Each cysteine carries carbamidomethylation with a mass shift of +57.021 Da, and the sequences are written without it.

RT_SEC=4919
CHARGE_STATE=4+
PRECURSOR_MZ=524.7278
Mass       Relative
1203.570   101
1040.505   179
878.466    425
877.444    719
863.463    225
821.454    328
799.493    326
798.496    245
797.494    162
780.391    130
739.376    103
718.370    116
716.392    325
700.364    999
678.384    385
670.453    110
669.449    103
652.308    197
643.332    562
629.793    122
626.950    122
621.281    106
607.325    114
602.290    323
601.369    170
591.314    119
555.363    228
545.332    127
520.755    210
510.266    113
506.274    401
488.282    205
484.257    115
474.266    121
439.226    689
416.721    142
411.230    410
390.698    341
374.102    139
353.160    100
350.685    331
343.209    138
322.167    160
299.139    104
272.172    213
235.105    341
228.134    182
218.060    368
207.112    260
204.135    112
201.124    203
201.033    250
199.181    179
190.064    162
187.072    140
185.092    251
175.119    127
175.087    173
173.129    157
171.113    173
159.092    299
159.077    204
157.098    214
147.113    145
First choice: GCPSWSW(diox)YYPHHYAPR, low / GCPSW(diox)SWYYPHHYAPR, low
From protein: 5'-3' exoribonuclease 1 (XRN1, P22147); Protein positions: 551-566; Taxon: Saccharomyces cerevisiae; Precursor neutral mass: 2094.882 Da
Ions assigned for the leading candidate: 175.119 = y1 | 272.172 = y2 | 343.209 = y3 | 506.274 = y4 | 643.332 = y5 | 322.167 = y5²⁺ | 780.391 = y6 | 390.698 = y6²⁺ | 877.444 = y7 | 439.226 = y7²⁺ | 1040.505 = y8 | 520.755 = y8²⁺ | 1203.570 = y9 | 602.290 = y9²⁺ | 626.950 = y14³⁺ | 218.060 = b2 | 190.064 = a2 | 159.092 = immonium W

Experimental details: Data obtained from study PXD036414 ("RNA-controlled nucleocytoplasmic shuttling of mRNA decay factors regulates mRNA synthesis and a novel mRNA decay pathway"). In terms of species, the sample is from Saccharomyces cerevisiae. Sample details: treatment: anti-FLAG pull-down (bait Xrn1-FLAG); extract: SDS-PAGE in-gel tryptic digest. Digest: trypsin. Mass spectrometer Q Exactive, fragmentation HCD.